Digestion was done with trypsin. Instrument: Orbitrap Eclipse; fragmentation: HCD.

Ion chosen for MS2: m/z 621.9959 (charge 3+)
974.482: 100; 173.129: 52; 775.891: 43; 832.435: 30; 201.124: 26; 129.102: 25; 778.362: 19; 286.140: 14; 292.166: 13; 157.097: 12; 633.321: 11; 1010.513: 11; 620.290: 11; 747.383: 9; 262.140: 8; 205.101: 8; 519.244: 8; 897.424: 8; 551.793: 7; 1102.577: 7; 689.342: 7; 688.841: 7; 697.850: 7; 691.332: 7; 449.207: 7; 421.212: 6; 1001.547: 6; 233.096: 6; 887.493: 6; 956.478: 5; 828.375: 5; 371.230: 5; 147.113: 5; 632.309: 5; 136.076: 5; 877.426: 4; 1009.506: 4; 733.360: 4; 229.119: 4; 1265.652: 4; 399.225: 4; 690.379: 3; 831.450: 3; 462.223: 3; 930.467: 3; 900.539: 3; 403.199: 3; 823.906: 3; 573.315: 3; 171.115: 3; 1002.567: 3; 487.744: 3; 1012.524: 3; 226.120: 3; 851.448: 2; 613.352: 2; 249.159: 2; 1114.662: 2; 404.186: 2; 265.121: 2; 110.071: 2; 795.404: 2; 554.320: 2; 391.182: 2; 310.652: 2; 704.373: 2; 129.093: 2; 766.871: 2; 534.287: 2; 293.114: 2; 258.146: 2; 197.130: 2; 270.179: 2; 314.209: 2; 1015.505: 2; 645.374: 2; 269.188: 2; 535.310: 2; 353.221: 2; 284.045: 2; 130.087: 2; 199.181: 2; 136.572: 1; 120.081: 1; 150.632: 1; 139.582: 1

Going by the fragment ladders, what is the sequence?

With m/z 621.9959 and charge 3+, the precursor has a neutral mass of 1862.966 Da.

y ladder, read from the C-terminal end, beginning with water plus a proton (19.018):
y1 147.113: +128.095 = K
y2 262.140: +115.027 = D
y3 391.182: +129.042 = E
y4 462.223: +71.041 = A
y5 519.244: +57.021 = G
y6 620.290: +101.046 = T
y7 691.332: +71.042 = A
y8 778.362: +87.030 = S
y9 877.426: +99.064 = V
y10 974.482: +97.056 = P
y11 1102.577: +128.095 = K
y12 1265.652: +163.075 = Y
The last y ion falls 598.32 short of MH+, which corresponds to residues left unassigned

b ions: N-terminus first, starting mass one proton (1.007):
b2 201.124: +200.117 = a gap that could be L/I + S, or T + V
b3 314.209: +113.085 = L/I
b4 371.230: +57.021 = G

Across the two ladders, b 371.230 to the complement of y 1265.652: 228.10 = a gap that could be D + L/I, or E + V, or M + P, or N + N

Partial sequence: <gap 200.117>LG<gap 228.10>YKPVSATGAEDK. Each L may be isoleucine.

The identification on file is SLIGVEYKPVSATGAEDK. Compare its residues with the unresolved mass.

SL weighs 200.116, for the gap of 200.117.
VE weighs 228.111, for the gap of 228.10.
The whole peptide comes to 1862.963 Da, against 1862.966 measured.

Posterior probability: 99%
Peak annotations:
129.10 y1-18
130.09 y1-17
136.08 immonium Y
147.11 y1
157.10 internal GV
171.12 internal IG
173.13 a2
197.13 internal PV
201.12 b2
229.12 internal VE
258.15 internal VSA
262.14 y2
265.12 internal EY-28
286.14 internal GVE
292.17 internal YK
293.11 internal EY
310.65 y6(2+)
314.21 b3
353.22 b4-18
371.23 b4
391.18 y3
399.23 internal IGVE
403.20 internal EYK-18
421.21 internal EYK
449.21 internal GVEY
462.22 y4
487.74 y10(2+)
519.24 y5
535.31 b10-17(2+)
551.79 y11(2+)
620.29 y6
633.32 y12(2+)
688.84 y13-18(2+)
689.34 y13-18(2+) isotope
691.33 y7
697.85 y13(2+)
747.38 y14(2+)
775.89 y15(2+)
778.36 y8
832.44 y16(2+)
877.43 y9
956.48 y10-18
974.48 y10
1102.58 y11
1265.65 y12